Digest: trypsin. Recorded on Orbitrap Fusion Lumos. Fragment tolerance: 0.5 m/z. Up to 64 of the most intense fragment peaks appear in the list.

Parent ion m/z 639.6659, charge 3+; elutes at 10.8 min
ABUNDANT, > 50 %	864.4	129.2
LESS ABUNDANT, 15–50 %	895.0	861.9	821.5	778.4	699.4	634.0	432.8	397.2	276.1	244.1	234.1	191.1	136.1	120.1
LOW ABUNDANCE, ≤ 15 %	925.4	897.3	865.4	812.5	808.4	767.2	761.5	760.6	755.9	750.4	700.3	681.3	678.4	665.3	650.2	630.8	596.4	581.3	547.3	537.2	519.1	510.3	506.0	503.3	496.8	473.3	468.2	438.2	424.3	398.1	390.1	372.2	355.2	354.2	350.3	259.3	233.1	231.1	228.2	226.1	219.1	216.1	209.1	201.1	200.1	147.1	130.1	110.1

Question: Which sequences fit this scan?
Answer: KFMEELFKPQELYSK [0.99]

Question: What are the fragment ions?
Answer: 129.2: y1-H2O, 864.4: y7, 120.1: imm. F, 895.0: y14++, 821.5: y13++, 432.8: y7++, 136.1: imm. Y, 234.1: y2, 778.4: b6, 276.1: b2, 397.2: y3, 755.9: y12++, 147.1: y1, 630.8: b10-H2O++, 925.4: b7, 510.3: y4, 665.3: b5, 750.4: y6-NH3 or a6, 865.4: y7 M+1, 496.8: y8++, 216.1: y2-H2O

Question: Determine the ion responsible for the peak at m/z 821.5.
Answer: At m/z 821.5 the ion is y13++, which denotes the last 13 residues (MEELFKPQELYSK), charge 2+.

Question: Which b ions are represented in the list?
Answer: b2, b5, b6 and b7.

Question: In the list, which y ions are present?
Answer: y1, y2, y3, y4, y7, y8, y12, y13 and y14.

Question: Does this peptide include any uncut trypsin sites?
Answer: Missed sites: 1, after K1.